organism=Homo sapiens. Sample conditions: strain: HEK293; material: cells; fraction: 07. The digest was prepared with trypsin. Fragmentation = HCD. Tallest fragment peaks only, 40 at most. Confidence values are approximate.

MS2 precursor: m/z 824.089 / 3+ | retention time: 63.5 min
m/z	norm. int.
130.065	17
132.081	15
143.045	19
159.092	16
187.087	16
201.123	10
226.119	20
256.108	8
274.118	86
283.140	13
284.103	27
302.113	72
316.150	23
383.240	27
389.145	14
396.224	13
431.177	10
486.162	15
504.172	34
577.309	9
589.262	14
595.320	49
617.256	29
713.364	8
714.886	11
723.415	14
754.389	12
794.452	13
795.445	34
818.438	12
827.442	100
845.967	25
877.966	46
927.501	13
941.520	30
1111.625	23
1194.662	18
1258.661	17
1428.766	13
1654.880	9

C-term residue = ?
The residue is lysine (K).

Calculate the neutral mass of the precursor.
Mass (neutral) 2469.245 Da, computed as (m/z − 1.00728) × 3.

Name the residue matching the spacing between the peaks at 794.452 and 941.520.
The gap is 147.068, which matches phenylalanine (F), residue mass 147.068.

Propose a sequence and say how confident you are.
DWSDLVTPQGIM[Oxidation]GIFAKPDHVK
How sure: 99%

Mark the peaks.
ion	m/z
y3	383.24
y5	595.32
y6	723.42
y7	794.45
y8	941.52
y10	1111.63
y11	1258.66
y13	1428.77
y13^2	714.89
y15^2	827.44
y16^2	877.97
y17^2	927.50
b2	302.11
b3	389.15
b4	504.17
b5	617.26
y5-18	577.31
y11-64	1194.66
y15-64^2	795.45
y15-18^2	818.44
y16-64^2	845.97
b2-18	284.10
b4-18	486.16
a2	274.12
a5	589.26
internal-VT	201.12
internal-PQ	226.12
internal-PQG	283.14
internal-SDL	316.15
internal-PQGI	396.22
imm W	159.09

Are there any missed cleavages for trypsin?
Zero.

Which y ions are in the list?
y3, y5, y6, y7, y8, y10, y11, y13, y15, y16 and y17.

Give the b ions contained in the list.
b2, b3, b4 and b5.

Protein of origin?
rRNA methyltransferase 3, mitochondrial (MRM3, Q9HC36), residues 175 to 196.